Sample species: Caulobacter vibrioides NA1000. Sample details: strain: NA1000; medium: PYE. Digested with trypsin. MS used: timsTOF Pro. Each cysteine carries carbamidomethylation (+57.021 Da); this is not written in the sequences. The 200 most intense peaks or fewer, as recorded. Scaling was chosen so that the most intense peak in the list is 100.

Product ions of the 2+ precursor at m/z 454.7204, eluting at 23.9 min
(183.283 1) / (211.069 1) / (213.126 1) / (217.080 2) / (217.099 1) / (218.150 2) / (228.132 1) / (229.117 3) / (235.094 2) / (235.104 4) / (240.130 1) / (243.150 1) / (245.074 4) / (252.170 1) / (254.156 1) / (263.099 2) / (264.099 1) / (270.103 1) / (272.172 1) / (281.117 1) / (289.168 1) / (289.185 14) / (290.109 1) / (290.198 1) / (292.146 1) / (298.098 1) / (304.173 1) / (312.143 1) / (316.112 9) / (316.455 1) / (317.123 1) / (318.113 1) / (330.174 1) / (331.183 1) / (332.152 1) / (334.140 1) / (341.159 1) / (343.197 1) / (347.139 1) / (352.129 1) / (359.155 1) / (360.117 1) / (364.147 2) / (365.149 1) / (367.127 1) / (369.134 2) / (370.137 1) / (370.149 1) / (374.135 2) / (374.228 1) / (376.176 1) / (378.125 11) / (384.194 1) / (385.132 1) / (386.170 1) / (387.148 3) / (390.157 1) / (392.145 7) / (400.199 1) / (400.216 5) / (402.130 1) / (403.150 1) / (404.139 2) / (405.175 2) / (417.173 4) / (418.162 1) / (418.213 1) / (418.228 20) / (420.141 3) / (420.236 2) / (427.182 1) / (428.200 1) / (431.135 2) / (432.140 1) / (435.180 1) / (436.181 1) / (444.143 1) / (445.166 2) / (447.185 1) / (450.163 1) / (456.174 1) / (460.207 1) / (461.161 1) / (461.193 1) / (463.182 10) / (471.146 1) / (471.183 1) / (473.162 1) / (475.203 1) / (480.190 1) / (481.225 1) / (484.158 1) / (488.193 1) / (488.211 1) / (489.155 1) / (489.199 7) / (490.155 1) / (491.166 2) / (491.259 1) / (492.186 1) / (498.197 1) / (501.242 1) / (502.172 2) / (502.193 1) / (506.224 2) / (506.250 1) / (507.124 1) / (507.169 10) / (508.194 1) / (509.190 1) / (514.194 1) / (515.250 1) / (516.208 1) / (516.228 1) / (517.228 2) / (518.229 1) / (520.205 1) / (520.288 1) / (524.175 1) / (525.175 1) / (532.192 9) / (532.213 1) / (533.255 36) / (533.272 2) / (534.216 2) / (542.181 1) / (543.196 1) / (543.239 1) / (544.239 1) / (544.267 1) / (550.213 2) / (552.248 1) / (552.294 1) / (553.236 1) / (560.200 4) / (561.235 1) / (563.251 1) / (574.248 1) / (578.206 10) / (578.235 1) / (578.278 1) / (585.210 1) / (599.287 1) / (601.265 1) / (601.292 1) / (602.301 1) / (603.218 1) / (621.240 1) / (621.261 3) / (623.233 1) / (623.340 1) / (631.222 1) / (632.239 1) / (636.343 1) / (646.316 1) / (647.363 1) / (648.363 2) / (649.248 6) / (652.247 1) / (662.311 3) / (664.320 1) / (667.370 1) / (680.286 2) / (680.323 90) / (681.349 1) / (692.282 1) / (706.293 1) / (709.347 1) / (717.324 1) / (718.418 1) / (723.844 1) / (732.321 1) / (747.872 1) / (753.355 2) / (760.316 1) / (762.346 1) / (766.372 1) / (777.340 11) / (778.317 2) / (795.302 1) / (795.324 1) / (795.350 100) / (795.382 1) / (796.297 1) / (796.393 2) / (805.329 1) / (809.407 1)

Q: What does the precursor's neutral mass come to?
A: The m/z less the proton mass (1.00728), all multiplied by 2, is 907.426 Da.

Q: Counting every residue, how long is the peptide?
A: 8 residues.

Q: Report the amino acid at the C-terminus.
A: Lysine (K)

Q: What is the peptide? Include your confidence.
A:
  LDFDEAAK (0.99)

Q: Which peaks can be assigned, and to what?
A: 218.15 -> y2 +AK, 289.19 -> y3 +A, 418.23 -> y4 +E, 533.26 -> y5 +D, 680.32 -> y6 +F, 795.35 -> y7 +D, 229.12 -> b2 +LD, 400.22 -> y4-H2O, 516.23 -> y5-NH3, 662.31 -> y6-H2O, 332.15 -> y6-NH3(2+), 777.34 -> y7-H2O, 778.32 -> y7-NH3, 217.08 -> internal-DE-CO, 245.07 -> internal-DE, 316.11 -> internal-DEA, 374.14 -> internal-FDE-H2O, 378.13 -> internal-DFD, 387.15 -> internal-DEAA, 392.15 -> internal-FDE, 463.18 -> internal-FDEA, 507.17 -> internal-DFDE

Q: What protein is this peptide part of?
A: Putative NADH dehydrogenase/NAD(P)H nitroreductase CCNA_00059 (CCNA_00059, B8GXF0), residues 186 to 193.